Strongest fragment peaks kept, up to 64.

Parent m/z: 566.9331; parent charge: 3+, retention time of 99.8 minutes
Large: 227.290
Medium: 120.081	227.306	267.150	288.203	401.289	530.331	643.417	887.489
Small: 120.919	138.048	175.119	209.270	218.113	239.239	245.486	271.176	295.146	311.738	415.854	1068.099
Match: FFEDASDDELELIR
Match confidence: 99%
Modified residues: none
Elemental formula: C75H111N17O28
Calculated mass: 1697.7784 Da
Share of listed intensity explained: 53%
Bonds covered: 7 of 13
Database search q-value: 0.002
Measured neutral mass: 1697.777 Da
Cleavage: one end was not made by the enzyme
Matched peaks: 530.331 y4, 120.081 imm F, 643.417 y5, 401.289 y3, 267.150 a2, 288.203 y2, 887.489 y7, 175.119 y1, 295.146 b2, 271.176 y2-NH3

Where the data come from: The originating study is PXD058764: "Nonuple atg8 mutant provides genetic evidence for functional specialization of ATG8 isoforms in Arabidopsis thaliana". The biological source of the sample is Arabidopsis thaliana. Sample details: strain: Col-0; material: seedlings, 7-day-old; extract: streptavidin pull-down of biotinylated proteins, on-bead trypsin digest. Digested with trypsin. Fragment spectra were generated by HCD and measured on Orbitrap Exploris 480.